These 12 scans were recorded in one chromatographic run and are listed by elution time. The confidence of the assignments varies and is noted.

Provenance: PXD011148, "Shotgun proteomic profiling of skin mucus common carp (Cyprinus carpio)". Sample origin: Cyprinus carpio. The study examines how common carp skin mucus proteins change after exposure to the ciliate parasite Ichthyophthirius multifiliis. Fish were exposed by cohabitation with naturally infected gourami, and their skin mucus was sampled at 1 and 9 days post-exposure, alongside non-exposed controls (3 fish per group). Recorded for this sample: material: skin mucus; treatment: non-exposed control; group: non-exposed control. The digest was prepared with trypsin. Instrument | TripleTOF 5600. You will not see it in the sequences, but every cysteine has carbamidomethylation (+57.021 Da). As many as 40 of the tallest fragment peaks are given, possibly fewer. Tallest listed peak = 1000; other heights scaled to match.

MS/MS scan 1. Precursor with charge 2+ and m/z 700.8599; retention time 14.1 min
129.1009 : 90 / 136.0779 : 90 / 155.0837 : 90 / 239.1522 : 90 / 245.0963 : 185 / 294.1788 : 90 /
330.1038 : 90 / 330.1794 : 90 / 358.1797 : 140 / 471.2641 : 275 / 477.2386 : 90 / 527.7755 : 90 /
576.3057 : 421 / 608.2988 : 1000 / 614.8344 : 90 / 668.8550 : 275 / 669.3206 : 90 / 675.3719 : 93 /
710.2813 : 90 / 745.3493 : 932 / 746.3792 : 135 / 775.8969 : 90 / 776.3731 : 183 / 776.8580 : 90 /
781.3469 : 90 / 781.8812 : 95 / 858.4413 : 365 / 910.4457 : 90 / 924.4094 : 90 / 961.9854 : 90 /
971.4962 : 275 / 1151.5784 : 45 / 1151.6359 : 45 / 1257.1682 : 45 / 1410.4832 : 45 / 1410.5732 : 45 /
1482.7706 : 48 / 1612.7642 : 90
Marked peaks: 477.2386 y5 | 745.3493 y7 | 858.4413 y8 | 971.4962 y9 | 608.2988 y11 2+ | 668.8550 precursor-CH4SO 2+ | 245.0963 int PM[Oxidation] | 358.1797 int PM[Oxidation]I | 471.2641 int PM[Oxidation]II
Peptide: GKPM[Oxidation]IIHMGGTSR [0.90]

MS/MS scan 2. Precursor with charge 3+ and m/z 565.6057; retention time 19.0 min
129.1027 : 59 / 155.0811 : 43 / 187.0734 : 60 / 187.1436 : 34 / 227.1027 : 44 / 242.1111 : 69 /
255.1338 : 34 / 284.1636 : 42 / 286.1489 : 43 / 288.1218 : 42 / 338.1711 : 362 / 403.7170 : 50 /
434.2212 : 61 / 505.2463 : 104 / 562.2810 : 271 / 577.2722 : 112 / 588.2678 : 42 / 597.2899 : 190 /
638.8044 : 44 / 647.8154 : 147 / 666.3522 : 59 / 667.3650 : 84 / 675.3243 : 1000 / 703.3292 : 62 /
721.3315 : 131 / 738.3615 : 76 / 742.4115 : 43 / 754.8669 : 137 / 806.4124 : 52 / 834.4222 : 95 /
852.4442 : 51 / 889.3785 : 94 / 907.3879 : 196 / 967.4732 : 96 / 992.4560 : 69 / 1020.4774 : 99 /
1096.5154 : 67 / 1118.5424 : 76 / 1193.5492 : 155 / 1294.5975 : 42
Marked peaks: 434.2212 y4 | 505.2463 y5 | 562.2810 y6 | 675.3243 y7 | 338.1711 y7 2+ | 1118.5424 y12 | 754.8669 y16 2+ | 187.0734 b2 | 577.2722 b6 | 907.3879 b10 | 1020.4774 b11 | 286.1489 y3-NH3 | 889.3785 b10-H2O | 155.0811 int PG | 227.1027 int EP | 284.1636 int GIP[Oxidation]
Peptide: GEPGVHGESGIP[Oxidation]GAMGAR [0.75] / GEPGVHGESGIPGAM[Oxidation]GAR [0.15]

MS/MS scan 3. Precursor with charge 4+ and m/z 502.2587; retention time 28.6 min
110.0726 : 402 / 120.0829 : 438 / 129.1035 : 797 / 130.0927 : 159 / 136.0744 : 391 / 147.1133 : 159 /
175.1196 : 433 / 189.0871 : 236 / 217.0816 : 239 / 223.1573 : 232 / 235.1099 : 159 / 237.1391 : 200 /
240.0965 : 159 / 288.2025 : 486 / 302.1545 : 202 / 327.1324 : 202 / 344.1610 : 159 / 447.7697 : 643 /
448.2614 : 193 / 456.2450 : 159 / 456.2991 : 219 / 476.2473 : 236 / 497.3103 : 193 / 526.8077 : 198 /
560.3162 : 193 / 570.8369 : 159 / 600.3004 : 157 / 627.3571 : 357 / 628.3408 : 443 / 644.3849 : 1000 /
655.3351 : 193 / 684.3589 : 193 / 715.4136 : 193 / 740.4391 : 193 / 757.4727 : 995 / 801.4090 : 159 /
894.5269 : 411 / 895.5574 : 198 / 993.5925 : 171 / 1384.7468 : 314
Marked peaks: 175.1196 y1 | 288.2025 y2 | 644.3849 y5 | 757.4727 y6 | 894.5269 y7 | 447.7697 y7 2+ | 993.5925 y8 | 497.3103 y8 2+ | 570.8369 y9 2+ | 628.3408 y10 2+ | 1384.7468 y11 | 627.3571 y5-NH3 | 740.4391 y6-NH3 | 684.3589 y11-NH3 2+ | 189.0871 int SE-CO | 217.0816 int SE | 110.0726 immonium H | 120.0829 immonium F | 136.0744 immonium Y
Peptide: NYKSEEDFVHINNKLR [0.99]

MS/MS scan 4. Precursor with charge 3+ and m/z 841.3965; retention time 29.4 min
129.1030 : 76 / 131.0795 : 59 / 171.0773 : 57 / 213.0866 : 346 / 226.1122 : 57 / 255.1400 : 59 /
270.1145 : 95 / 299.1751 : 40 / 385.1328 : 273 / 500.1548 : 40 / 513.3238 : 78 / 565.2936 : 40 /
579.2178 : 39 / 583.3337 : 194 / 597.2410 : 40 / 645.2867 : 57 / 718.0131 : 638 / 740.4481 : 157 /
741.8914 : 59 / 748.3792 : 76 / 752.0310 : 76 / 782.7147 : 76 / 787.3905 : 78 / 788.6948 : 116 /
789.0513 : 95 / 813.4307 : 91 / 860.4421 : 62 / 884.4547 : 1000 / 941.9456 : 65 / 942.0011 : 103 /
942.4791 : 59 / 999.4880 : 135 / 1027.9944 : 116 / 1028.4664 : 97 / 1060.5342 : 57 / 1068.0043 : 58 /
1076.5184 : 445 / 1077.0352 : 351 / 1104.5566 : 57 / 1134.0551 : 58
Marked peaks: 513.3238 y5 | 740.4481 y7 | 583.3337 y11 2+ | 741.8914 y14 2+ | 884.4547 y17 2+ | 999.4880 y19 2+ | 1027.9944 y20 2+ | 1076.5184 y21 2+ | 1134.0551 y22 2+ | 1068.0043 y21-NH3 2+ | 131.0795 a2 | 213.0866 int PD
Peptide: SAPDPGDDPSTSTEPRGDQVGIAPR [0.90]

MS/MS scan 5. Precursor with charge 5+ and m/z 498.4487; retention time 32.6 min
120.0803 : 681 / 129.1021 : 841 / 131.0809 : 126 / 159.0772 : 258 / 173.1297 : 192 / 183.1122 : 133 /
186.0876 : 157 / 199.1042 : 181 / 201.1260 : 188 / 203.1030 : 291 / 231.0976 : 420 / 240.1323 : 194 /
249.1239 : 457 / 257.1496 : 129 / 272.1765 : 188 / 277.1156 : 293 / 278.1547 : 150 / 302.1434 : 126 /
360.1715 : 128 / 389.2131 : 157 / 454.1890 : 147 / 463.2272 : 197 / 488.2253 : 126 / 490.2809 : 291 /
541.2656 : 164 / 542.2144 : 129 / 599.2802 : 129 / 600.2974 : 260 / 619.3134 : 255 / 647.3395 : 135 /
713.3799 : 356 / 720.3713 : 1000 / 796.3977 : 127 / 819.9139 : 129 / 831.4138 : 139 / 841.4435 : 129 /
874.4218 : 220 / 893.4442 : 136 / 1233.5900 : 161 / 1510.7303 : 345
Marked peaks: 278.1547 y2 | 463.2272 y4 | 600.2974 y5 | 713.3799 y6 | 1510.7303 y13 | 819.9139 y14 2+ | 893.4442 y15 2+ | 159.0772 b2 | 129.1021 y1-H2O | 240.1323 b3-H2O | 541.2656 b6-H2O | 131.0809 a2 | 454.1890 int HNAM | 542.2144 int PEEDA | 120.0803 immonium F
Peptide: GTVTEASGFKPEEDAQKLHNAMK [0.90]

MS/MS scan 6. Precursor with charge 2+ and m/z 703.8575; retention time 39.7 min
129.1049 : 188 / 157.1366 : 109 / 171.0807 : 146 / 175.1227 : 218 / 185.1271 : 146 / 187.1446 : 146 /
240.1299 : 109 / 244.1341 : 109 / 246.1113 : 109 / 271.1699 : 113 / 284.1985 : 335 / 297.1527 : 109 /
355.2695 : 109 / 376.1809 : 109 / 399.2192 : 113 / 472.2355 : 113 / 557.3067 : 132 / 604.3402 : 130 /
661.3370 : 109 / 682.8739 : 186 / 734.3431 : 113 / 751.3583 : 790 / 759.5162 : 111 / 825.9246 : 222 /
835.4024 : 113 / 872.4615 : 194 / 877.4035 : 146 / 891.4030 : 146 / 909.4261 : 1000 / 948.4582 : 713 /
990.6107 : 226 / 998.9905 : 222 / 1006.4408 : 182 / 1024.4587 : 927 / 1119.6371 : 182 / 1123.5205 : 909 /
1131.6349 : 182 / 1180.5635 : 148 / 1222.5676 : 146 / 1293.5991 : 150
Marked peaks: 751.3583 y6 | 376.1809 y6 2+ | 909.4261 y8 | 1024.4587 y9 | 1123.5205 y10 | 1222.5676 y11 | 185.1271 b2 | 284.1985 b3 | 734.3431 y6-NH3 | 891.4030 y8-H2O | 1006.4408 y9-H2O | 157.1366 a2
Peptide: LAVVDGTPCYVGR [0.90]

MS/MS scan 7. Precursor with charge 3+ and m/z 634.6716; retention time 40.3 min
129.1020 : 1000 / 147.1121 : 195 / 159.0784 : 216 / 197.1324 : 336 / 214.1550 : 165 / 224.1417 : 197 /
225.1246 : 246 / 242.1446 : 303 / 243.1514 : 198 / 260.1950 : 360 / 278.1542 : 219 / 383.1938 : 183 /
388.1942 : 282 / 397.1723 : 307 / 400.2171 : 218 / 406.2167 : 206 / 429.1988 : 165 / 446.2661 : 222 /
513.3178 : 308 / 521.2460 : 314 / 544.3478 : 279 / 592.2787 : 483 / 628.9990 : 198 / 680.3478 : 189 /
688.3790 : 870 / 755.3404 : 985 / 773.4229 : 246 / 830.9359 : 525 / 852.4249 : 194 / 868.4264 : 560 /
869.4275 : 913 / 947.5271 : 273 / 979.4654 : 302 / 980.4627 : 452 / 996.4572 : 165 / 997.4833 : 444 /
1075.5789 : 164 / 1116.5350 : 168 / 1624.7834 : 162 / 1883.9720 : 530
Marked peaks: 147.1121 y1 | 260.1950 y2 | 446.2661 y4 | 688.3790 y6 | 947.5271 y8 | 773.4229 y14 2+ | 830.9359 y15 2+ | 129.1020 y1-H2O | 224.1417 b2-H2O | 225.1246 b2-NH3 | 397.1723 b4-NH3 | 680.3478 b7-H2O | 1624.7834 b15-H2O | 214.1550 a2 | 628.9990 precursor-NH3 3+ | 429.1988 int LEGE
Peptide: QLDGLGNEKMKLEGELK [0.90]

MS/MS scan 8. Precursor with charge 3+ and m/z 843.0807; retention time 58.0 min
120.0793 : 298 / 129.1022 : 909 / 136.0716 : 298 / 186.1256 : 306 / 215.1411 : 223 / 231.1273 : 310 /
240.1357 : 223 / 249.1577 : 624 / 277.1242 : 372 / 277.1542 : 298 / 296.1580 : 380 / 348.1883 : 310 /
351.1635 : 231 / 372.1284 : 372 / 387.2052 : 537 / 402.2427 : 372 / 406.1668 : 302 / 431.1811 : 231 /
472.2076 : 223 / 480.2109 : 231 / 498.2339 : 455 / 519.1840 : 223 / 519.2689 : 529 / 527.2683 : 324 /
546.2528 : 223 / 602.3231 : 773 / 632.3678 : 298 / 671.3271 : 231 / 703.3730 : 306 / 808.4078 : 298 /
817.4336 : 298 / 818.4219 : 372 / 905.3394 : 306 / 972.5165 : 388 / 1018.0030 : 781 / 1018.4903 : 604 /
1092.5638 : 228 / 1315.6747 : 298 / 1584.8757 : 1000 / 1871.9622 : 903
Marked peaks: 519.2689 y4 | 817.4336 y7 | 1092.5638 y9 | 277.1542 b2 | 348.1883 b3 | 249.1577 a2 | 120.0793 immonium F
Peptide: LYAAGENKVGTDESQFNAILCAR [0.60]

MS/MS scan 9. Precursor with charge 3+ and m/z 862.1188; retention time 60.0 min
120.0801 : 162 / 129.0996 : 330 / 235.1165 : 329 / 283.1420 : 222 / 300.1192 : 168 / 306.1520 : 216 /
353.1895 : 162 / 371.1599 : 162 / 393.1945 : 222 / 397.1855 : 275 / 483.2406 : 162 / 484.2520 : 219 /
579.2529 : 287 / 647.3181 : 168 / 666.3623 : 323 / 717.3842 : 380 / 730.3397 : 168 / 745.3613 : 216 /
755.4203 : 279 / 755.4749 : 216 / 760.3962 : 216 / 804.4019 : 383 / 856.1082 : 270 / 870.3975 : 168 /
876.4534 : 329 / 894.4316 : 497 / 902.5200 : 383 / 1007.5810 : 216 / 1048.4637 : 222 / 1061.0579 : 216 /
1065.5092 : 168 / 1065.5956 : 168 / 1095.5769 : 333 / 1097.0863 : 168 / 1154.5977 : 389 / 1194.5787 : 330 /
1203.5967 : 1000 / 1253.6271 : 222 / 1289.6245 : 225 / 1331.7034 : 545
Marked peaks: 902.5200 y8 | 1203.5967 y11 | 1331.7034 y12 | 666.3623 y12 2+ | 1061.0579 y19 2+ | 393.1945 b4 | 579.2529 b6 | 894.4316 b9 | 1154.5977 b11 | 856.1082 precursor-H2O 3+ | 283.1420 int PAN | 397.1855 int PANN | 120.0801 immonium F
Peptide: ASPHADTTILFVKGEDFPANNIVK [0.90]

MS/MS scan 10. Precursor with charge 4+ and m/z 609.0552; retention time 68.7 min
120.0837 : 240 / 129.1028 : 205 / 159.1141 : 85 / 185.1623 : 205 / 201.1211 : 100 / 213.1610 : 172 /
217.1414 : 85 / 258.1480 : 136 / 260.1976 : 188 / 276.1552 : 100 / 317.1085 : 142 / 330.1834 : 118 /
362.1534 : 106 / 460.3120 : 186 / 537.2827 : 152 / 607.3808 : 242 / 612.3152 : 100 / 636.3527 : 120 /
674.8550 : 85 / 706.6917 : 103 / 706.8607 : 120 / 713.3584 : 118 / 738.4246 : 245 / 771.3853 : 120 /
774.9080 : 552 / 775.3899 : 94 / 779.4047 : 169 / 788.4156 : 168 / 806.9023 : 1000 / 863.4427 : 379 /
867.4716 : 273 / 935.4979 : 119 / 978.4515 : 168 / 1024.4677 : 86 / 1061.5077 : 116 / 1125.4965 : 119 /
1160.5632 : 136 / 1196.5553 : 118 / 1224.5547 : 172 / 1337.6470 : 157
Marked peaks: 260.1976 y2 | 460.3120 y4 | 607.3808 y5 | 738.4246 y6 | 867.4716 y7 | 706.6917 y18 3+ | 129.1028 y1-H2O | 706.8607 y12-NH3 2+ | 978.4515 b17-H2O 2+ | 317.1085 int SDN | 120.0837 immonium F
Peptide: ESVSDNPFKKGETFEMFTVIK [0.90]

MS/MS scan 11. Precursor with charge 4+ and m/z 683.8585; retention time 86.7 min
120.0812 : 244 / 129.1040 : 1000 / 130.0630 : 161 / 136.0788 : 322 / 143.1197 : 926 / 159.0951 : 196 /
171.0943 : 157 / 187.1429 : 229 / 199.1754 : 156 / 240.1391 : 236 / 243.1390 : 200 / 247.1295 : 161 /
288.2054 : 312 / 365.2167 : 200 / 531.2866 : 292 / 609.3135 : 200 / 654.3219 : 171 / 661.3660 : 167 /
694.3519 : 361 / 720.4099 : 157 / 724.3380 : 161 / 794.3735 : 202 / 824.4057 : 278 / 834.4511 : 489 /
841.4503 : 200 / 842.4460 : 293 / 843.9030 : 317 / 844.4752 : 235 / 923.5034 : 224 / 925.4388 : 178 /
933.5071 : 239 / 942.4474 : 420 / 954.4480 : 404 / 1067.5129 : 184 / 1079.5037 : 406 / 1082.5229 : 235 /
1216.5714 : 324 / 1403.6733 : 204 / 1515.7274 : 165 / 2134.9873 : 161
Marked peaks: 365.2167 y3 | 720.4099 y7 | 834.4511 y8 | 933.5071 y9 | 724.3380 b6 | 954.4480 b8 | 1082.5229 b9 | 794.3735 b14 2+ | 843.9030 b15 2+ | 120.0812 immonium F
Peptide: SARDFFTEKYGGLDVLVNNAGIAFK [0.90]

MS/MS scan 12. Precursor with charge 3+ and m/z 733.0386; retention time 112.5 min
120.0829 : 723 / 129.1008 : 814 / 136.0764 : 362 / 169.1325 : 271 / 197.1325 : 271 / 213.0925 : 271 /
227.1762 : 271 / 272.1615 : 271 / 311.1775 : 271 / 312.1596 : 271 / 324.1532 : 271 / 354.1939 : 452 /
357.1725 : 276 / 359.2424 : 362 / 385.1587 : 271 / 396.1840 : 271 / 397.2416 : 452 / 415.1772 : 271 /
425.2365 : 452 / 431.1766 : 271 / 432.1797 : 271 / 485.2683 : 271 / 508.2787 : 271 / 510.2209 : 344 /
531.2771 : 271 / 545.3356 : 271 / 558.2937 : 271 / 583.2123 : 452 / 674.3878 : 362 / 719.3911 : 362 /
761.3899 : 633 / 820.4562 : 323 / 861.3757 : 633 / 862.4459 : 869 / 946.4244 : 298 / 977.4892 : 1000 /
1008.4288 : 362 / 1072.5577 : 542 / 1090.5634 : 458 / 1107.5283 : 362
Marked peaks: 359.2424 y3 | 545.3356 y5 | 674.3878 y6 | 862.4459 y8 | 977.4892 y9 | 1090.5634 y10 | 861.3757 b7 | 1107.5283 b9 | 1072.5577 y10-H2O | 583.2123 b5-H2O | 425.2365 int PVDL | 120.0829 immonium F
Peptide: ECPVDLFFVLDTSESVALR [0.90]